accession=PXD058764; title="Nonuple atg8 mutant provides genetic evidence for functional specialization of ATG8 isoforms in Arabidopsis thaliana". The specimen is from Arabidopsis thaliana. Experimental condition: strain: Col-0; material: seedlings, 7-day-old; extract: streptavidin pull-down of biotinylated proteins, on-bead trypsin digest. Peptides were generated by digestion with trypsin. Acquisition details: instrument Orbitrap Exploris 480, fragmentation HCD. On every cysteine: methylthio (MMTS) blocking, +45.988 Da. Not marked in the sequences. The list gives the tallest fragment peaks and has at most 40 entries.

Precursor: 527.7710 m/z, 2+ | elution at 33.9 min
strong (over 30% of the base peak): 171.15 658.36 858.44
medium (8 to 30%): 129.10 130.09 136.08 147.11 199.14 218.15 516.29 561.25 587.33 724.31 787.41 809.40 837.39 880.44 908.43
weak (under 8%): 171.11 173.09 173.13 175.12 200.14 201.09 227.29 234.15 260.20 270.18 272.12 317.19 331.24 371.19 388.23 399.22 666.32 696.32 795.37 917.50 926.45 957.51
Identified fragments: y1-H2O = 129.10, y1-NH3 = 130.09, imm. Y = 136.08, y1 = 147.11, y2-H2O = 200.14, y2 = 218.15, b5-H2O 2+ = 272.12, y3 = 331.24, b5 = 561.25, a6 = 696.32, b6 = 724.31, a7 = 809.40, b7 = 837.39, a8 = 880.44, b8 = 908.43
ID: RMGSEYLAK, probability 99%
PTMs: none | Molecular formula: C45H75N13O14S | Theoretical neutral mass: 1053.5277 Da | Mass error: -0.3 ppm | Matched intensity: 34% | Cleavages seen: 4 of 8 | Observed mass: 1053.527 Da | Order not shown by the fragments: R1-E5